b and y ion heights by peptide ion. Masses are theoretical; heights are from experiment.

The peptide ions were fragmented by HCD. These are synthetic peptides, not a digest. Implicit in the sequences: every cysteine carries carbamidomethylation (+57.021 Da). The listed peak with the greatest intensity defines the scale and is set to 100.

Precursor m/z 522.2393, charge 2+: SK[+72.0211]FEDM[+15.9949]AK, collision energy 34
147.113, 7 (y1);
218.150, 8 (y2);
288.155, 43 (b2);
365.185, 12 (y3);
378.665, 1 (y6²⁺);
435.224, 8 (b3);
478.723, 9 (y7²⁺);
480.212, 18 (y4);
564.266, 1 (b4);
609.255, 29 (y5);
679.293, 1 (b5);
756.323, 100 (y6);
956.439, 2 (y7)

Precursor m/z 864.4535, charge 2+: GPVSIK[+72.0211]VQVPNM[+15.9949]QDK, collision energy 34
147.113, 6 (y1);
155.081, 33 (b2);
254.150, 13 (b3);
262.140, 3 (y2);
341.182, 14 (b4);
390.198, 4 (y3);
454.266, 10 (b5);
537.234, 7 (y4);
651.277, 4 (y5);
654.382, 7 (b6);
748.329, 100 (y6);
753.451, 2 (b7);
881.509, 3 (b8);
975.456, 16 (y8);
980.578, 4 (b9);
1074.525, 24 (y9);
1274.641, 22 (y10);
1387.725, 4 (y11);
1474.757, 8 (y12)

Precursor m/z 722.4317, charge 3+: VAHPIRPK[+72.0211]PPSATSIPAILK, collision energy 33
147.113, 23 (y1);
171.113, 2 (b2);
260.197, 24 (y2);
308.172, 61 (b3);
373.281, 9 (y3);
486.293, 7 (b8²⁺);
534.819, 3 (b9²⁺);
541.371, 37 (y5);
597.858, 11 (y12²⁺);
626.862, 5 (b11²⁺);
654.455, 4 (y6);
662.380, 8 (b12²⁺);
674.410, 4 (b6);
712.904, 6 (b13²⁺);
741.487, 4 (y7);
756.420, 6 (b14²⁺);
812.962, 8 (b15²⁺);
842.535, 7 (y8);
881.035, 3 (y16²⁺);
897.007, 4 (b17²⁺);
913.572, 3 (y9);
929.562, 100 (y17²⁺);
971.578, 13 (b8);
998.091, 4 (y18²⁺);
1000.604, 3 (y10);
1097.656, 5 (y11);
1194.709, 4 (y12)

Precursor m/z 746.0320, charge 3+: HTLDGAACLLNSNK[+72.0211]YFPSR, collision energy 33
175.119, 21 (y1);
239.114, 14 (b2);
262.151, 7 (y2);
298.145, 4 (b6²⁺);
333.664, 12 (b7²⁺);
352.198, 3 (b3);
359.204, 100 (y3);
413.679, 2 (b8²⁺);
435.229, 2 (y6²⁺);
467.225, 8 (b4);
506.272, 52 (y4);
524.246, 7 (b5);
595.283, 30 (b6);
666.321, 41 (b7);
669.336, 50 (y5);
869.452, 19 (y6);
983.495, 23 (y7);
1070.526, 37 (y8);
1184.569, 75 (y9);
1297.654, 18 (y10);
1410.738, 4 (y11)

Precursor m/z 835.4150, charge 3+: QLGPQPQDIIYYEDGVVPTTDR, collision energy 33
175.119, 27 (y1);
242.150, 5 (b2);
290.146, 2 (y2);
295.151, 8 (y5²⁺);
391.194, 4 (y3);
396.224, 9 (b4);
492.241, 5 (y4);
524.283, 15 (b5);
589.294, 100 (y5);
621.336, 1 (b6);
688.362, 52 (y6);
749.394, 2 (b7);
787.431, 11 (y7);
844.452, 44 (y8);
864.421, 16 (b8);
942.455, 2 (y16²⁺);
959.479, 34 (y9);
977.505, 22 (b9);
1088.522, 22 (y10);
1090.589, 23 (b10);
1251.585, 17 (y11);
1253.652, 11 (b11);
1414.649, 13 (y12);
1527.733, 2 (y13)

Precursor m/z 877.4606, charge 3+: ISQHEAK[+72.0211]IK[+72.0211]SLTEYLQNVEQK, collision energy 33
147.113, 21 (y1);
201.123, 15 (b2);
275.171, 18 (y2);
298.145, 6 (b5²⁺);
329.182, 3 (b3);
404.214, 26 (y3);
433.722, 14 (b7²⁺);
466.241, 9 (b4);
490.264, 6 (b8²⁺);
503.282, 15 (y4);
590.322, 14 (b9²⁺);
595.283, 21 (b5);
617.325, 41 (y5);
633.838, 7 (b10²⁺);
666.321, 26 (b6);
740.904, 9 (b12²⁺);
745.384, 40 (y6);
805.425, 5 (b13²⁺);
858.468, 36 (y7);
866.437, 100 (b7);
979.521, 98 (b8);
1021.531, 47 (y8);
1150.574, 24 (y9);
1151.600, 18 (y18²⁺);
1179.637, 35 (b9);
1251.622, 48 (y10);
1266.669, 10 (b10);
1364.706, 12 (y11);
1451.738, 18 (y12);
1609.843, 4 (b13)

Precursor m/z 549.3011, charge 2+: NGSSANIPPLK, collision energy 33
147.113, 12 (y1);
260.197, 4 (y2);
357.250, 14 (y3);
454.302, 100 (y4);
567.386, 6 (y5);
681.429, 11 (y6);
752.466, 15 (y7);
839.499, 11 (y8);
926.531, 5 (y9);
983.552, 2 (y10)

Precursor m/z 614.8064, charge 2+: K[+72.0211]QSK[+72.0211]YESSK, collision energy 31
147.113, 82 (y1);
234.145, 23 (y2);
307.145, 1 (y5²⁺);
321.177, 30 (y3);
329.182, 45 (b2);
416.214, 9 (b3);
450.219, 16 (y4);
450.719, 5 (y7²⁺);
498.238, 15 (b7²⁺);
613.283, 16 (y5);
813.399, 8 (y6);
900.431, 100 (y7);
1028.490, 7 (y8)